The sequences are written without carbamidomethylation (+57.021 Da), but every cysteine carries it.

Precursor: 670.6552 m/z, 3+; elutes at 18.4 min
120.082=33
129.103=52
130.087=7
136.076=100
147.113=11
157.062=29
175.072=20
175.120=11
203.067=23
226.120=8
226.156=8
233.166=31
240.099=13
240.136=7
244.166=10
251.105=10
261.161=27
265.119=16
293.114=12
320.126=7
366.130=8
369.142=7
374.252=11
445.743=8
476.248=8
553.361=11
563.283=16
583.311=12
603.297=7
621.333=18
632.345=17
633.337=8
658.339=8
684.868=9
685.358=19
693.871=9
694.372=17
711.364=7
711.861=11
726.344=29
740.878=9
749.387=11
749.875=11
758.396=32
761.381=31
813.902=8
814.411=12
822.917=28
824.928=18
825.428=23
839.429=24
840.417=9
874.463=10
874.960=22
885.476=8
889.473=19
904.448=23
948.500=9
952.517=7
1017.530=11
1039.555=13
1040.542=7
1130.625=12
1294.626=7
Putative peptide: SDYEEQQLQKEEEARK [secure, 99%]
PTMs: none
Error: +5.0 ppm
Matched intensity: 52%
Backbone bonds with an ion: 11 of 15
Interpreted peaks:
120.082=33 [?]
129.103=52 [y1-H2O]
130.087=7 [y1-NH3]
136.076=100 [Y immonium]
147.113=11 [y1]
157.062=29 [?]
175.072=20 [a2]
175.120=11 [?]
203.067=23 [b2]
226.120=8 [?]
226.156=8 [?]
233.166=31 [?]
240.099=13 [?]
240.136=7 [?]
244.166=10 [?]
251.105=10 [?]
261.161=27 [?]
265.119=16 [internal YE-CO]
293.114=12 [internal YE]
320.126=7 [?]
366.130=8 [b3]
369.142=7 [?]
374.252=11 [y3]
445.743=8 [?]
476.248=8 [?]
553.361=11 [?]
563.283=16 [?]
583.311=12 [?]
603.297=7 [y14³⁺]
621.333=18 [y10-NH3²⁺]
632.345=17 [y5]
633.337=8 [?]
658.339=8 [?]
684.868=9 [y11-H2O²⁺]
685.358=19 [y11-NH3²⁺]
693.871=9 [y11²⁺]
694.372=17 [?]
711.364=7 [?]
711.861=11 [?]
726.344=29 [?]
740.878=9 [?]
749.387=11 [y12-H2O²⁺]
749.875=11 [y12-NH3²⁺]
758.396=32 [y12²⁺]
761.381=31 [y6]
813.902=8 [y13-H2O²⁺]
814.411=12 [y13-NH3²⁺]
822.917=28 [y13²⁺]
824.928=18 [?]
825.428=23 [?]
839.429=24 [?]
840.417=9 [?]
874.463=10 [?]
874.960=22 [?]
885.476=8 [?]
889.473=19 [y7]
904.448=23 [y14²⁺]
948.500=9 [?]
952.517=7 [?]
1017.530=11 [y8]
1039.555=13 [?]
1040.542=7 [?]
1130.625=12 [y9]
1294.626=7 [?]

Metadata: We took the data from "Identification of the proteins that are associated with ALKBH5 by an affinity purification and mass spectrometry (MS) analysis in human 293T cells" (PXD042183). The biological source of the sample is Homo sapiens. Sample conditions: strain: HEK293T; material: nuclear extract; genotype: overexpression of HA-tagged ALKBH5; treatment: anti-HA affinity purification (bait HA-ALKBH5); medium: DMEM with 10% fetal bovine serum; extract: anti-HA immunoprecipitate, in-gel. Cleaved with trypsin. Tandem mass spectra were obtained on Q Exactive by means of HCD fragmentation.